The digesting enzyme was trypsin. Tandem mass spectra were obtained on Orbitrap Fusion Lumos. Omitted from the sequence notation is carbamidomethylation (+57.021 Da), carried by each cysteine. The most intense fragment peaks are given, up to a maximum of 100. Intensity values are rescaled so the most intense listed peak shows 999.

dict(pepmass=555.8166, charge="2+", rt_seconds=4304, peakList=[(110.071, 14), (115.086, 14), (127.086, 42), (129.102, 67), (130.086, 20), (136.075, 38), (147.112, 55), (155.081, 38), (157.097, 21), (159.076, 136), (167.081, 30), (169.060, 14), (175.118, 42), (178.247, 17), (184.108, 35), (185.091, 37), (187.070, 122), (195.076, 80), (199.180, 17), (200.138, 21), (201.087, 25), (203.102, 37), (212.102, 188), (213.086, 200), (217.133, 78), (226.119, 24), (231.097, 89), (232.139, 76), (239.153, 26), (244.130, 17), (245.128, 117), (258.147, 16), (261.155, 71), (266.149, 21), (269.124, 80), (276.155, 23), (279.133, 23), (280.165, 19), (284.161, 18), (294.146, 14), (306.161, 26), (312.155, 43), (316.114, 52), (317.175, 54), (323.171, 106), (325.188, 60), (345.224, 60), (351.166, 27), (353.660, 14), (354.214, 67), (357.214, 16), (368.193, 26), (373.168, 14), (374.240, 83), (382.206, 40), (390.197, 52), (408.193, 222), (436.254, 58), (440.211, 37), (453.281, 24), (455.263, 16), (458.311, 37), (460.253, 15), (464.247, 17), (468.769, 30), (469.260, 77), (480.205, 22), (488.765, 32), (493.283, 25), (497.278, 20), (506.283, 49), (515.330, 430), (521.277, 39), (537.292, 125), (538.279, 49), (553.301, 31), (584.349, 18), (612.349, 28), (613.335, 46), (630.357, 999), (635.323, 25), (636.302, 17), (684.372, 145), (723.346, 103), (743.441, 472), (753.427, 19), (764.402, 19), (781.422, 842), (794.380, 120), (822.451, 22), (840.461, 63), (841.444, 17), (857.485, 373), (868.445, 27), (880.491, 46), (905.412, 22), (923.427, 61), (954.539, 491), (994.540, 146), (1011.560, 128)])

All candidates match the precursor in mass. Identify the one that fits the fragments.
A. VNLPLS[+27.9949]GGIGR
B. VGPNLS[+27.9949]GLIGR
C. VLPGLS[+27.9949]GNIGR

Pick B, VGPNLS[+27.9949]GLIGR. Matched b and y ions: 5 for A, 13 for B and 5 for C.

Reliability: 0.90
Identified fragments:
mz,ion
175.118,y1
232.139,y2
345.224,y3
458.311,y4
515.330,y5
630.357,y6
743.441,y7
857.485,y8
954.539,y9
1011.560,y10
506.283,y10 2+
157.097,b2
368.193,b4
612.349,y6-H2O
613.335,y6-NH3
840.461,y8-NH3
468.769,y9-H2O 2+
469.260,y9-NH3 2+
994.540,y10-NH3
497.278,y10-H2O 2+
351.166,b4-NH3
464.247,b5-NH3
636.302,b7-NH3
129.102,a2
127.086,internal GP-CO
155.081,internal GP
184.108,internal PN-CO
212.102,internal PN
269.124,internal GPN
325.188,internal PNL
382.206,internal GPNL
440.211,internal PNLS[+27.9949]